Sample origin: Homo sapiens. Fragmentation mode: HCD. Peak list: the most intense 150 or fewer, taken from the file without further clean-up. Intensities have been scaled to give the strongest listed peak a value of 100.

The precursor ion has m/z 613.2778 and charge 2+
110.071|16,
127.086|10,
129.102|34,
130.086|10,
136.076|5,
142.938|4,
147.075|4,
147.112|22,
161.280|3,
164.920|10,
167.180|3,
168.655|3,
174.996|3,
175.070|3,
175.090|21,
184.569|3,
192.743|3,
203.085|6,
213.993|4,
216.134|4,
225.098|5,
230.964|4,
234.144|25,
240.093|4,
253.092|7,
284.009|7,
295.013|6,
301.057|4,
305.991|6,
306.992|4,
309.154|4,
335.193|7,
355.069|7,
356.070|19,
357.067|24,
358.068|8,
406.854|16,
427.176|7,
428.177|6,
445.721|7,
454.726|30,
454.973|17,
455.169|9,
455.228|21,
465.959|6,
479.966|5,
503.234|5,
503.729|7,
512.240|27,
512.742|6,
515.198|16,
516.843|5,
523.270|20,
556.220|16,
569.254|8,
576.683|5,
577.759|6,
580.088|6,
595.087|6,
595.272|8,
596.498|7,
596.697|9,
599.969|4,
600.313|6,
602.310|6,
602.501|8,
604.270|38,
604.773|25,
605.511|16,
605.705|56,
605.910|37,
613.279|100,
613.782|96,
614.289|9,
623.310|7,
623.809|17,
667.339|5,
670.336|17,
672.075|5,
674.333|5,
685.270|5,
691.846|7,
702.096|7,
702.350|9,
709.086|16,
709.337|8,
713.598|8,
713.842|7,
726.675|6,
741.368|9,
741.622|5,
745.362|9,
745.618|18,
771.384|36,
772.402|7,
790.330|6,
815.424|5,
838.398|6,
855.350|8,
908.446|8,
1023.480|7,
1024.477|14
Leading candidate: AMDHTFSTTSK
Confidence: very strong
Could also be: none found
Theoretical neutral mass: 1224.5445 Da
Mass error: -2.8 ppm
Share of listed intensity explained: 52%
Protein match: Reticulon-1 (RTN1, Q16799)
Protein positions: 88-98
Organism: Homo sapiens
Assignments: 147.112 is y1 | 234.144 is y2 | 335.193 is y3 | 523.270 is y5 | 670.336 is y6 | 771.384 is y7 | 908.446 is y8 | 454.726 is y8^2+ | 1023.480 is y9 | 512.240 is y9^2+ | 577.759 is y10^2+ | 203.085 is b2 | 455.169 is b4 | 556.220 is b5 | 129.102 is y1-H2O | 130.086 is y1-NH3 | 216.134 is y2-H2O | 445.721 is y8-H2O^2+ | 503.234 is y9-H2O^2+ | 503.729 is y9-NH3^2+ | 569.254 is y10-NH3^2+ | 685.270 is b6-H2O | 175.090 is a2 | 427.176 is a4 | 604.270 is parent-H2O^2+ | 613.279 is parent^2+ | 110.071 is imm. H | 455.228 is y8^2+ iso1 | 512.742 is y9^2+ iso1 | 604.773 is parent-H2O^2+ iso1 | 613.782 is parent^2+ iso1 | 614.289 is parent^2+ iso2